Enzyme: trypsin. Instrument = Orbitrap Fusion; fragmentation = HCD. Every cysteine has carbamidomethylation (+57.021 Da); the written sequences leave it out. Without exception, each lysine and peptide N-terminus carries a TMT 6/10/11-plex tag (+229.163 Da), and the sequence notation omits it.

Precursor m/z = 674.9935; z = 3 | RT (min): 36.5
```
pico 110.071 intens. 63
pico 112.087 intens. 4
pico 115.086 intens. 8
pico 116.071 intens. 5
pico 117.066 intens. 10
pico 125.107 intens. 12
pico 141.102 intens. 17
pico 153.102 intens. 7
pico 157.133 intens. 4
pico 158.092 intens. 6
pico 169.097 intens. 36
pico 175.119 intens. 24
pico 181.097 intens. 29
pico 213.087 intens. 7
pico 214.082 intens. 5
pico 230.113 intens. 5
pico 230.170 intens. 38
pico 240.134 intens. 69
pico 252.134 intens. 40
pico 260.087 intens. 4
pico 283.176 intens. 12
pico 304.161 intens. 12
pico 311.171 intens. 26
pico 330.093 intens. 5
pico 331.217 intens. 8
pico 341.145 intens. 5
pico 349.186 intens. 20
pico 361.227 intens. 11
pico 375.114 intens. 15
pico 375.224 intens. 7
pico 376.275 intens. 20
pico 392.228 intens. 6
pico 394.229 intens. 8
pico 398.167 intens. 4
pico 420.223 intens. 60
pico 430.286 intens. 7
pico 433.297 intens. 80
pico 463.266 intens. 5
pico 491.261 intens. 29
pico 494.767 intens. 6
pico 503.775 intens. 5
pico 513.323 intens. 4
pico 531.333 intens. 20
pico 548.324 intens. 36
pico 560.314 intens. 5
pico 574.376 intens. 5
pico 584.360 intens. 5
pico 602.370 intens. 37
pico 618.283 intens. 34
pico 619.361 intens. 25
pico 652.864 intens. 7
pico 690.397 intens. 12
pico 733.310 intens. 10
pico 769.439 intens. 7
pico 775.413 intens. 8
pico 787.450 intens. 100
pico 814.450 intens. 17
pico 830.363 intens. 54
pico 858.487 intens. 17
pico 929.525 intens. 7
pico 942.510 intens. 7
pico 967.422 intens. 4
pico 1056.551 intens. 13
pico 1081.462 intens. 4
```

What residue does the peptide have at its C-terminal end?
It is arginine (R).

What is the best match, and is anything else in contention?
TVTAPDQNHPDGQEER [0.99]

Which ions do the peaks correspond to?
110.071: immonium H
112.087: immonium R-NH3
158.092: y1-NH3
175.119: y1
230.170: cleaved tag
304.161: y2
331.217: b1
341.145: PDQ internal
398.167: PDGQ internal
430.286: b2
513.323: b3-H2O
531.333: b3
574.376: a4
584.360: b4-H2O
602.370: b4
618.283: y5
733.310: y6
814.450: b6
830.363: y7
942.510: b7
967.422: y8
1056.551: b8
1081.462: y9